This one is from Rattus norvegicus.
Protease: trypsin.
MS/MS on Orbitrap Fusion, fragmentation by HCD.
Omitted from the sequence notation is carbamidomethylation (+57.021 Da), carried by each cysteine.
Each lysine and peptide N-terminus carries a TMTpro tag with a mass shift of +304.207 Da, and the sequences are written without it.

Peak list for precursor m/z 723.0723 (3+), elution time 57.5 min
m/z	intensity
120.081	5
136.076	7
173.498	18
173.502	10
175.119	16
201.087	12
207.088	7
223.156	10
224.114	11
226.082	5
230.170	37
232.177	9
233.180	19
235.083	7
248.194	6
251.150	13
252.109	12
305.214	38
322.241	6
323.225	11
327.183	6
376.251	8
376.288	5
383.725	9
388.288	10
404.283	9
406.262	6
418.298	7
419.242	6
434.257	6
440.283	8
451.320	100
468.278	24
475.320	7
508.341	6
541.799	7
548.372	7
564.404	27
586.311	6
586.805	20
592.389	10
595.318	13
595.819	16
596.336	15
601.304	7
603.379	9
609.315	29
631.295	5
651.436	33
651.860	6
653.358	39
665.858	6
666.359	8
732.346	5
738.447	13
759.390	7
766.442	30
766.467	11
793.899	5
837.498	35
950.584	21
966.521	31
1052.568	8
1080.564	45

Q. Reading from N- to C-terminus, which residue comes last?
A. It is lysine (K).

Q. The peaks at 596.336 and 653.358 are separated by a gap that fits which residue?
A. They sit 57.022 apart, and that matches glycine (G) (residue mass 57.021).

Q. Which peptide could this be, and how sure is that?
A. YQGIAENHLADSIK [almost certain, 99%]

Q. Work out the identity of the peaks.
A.
- Imm-Y, 136.076
- int(AE), 201.087
- int(HL-CO), 223.156
- int(NH-CO), 224.114
- int(HL), 251.150
- int(NH), 252.109
- tag ion, 305.214
- a1, 440.283
- y1, 451.320
- b1, 468.278
- y2, 564.404
- b2, 596.336
- b8++, 609.315
- y3, 651.436
- b3, 653.358
- b9++, 665.858
- b9++ iso1, 666.359
- a4, 738.447
- b4, 766.442
- y4, 766.467
- b12-NH3++, 793.899
- y5, 837.498
- y6, 950.584
- b6, 966.521
- a7, 1052.568
- b7, 1080.564

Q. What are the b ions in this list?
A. b1, b2, b3, b4, b6, b7, b8 and b9.

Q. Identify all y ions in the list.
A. y1, y2, y3, y4, y5 and y6.

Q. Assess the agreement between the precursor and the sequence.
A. The theoretical value, m/z 723.0716, yields a relative error of +0.9 ppm.